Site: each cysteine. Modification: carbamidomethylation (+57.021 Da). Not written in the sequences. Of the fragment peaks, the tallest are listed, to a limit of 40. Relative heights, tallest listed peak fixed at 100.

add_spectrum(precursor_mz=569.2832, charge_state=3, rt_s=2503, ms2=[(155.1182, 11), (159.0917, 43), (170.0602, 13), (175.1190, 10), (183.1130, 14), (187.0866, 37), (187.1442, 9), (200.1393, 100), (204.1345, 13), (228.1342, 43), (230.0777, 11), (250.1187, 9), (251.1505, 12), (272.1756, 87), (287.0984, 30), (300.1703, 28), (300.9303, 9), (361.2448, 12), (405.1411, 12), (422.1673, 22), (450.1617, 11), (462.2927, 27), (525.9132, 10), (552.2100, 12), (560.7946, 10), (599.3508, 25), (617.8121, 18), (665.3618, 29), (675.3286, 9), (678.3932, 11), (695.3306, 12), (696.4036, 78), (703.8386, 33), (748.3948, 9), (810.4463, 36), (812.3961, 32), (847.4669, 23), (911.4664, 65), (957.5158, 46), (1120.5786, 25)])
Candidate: LWGDNYFNPHTK(hib)K (confidence 90%)
Elemental formula: C80H112N20O22
Explained intensity: 53%
Cleavages seen: 10 of 12
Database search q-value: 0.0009
Residues whose order the peaks leave open: L1-W2, K12-K13
Peak annotations: 159.0917 [imm W], 230.0777 [int. DN], 272.1756 [a2+], 287.0984 [int. GDN], 300.1703 [b2+], 361.2448 [y2+], 450.1617 [int. GDNY], 462.2927 [y3+], 560.7946 [y8++], 599.3508 [y4+], 617.8121 [y9++], 675.3286 [y10++], 678.3932 [y5-H2O+], 695.3306 [y11-NH3++], 696.4036 [y5+], 703.8386 [y11++], 810.4463 [y6+], 957.5158 [y7+], 1120.5786 [y8+]

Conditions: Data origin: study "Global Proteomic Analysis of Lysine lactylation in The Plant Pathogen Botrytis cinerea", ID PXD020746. The peptides result from digestion with trypsin. Run on Q Exactive HF, fragmented with HCD.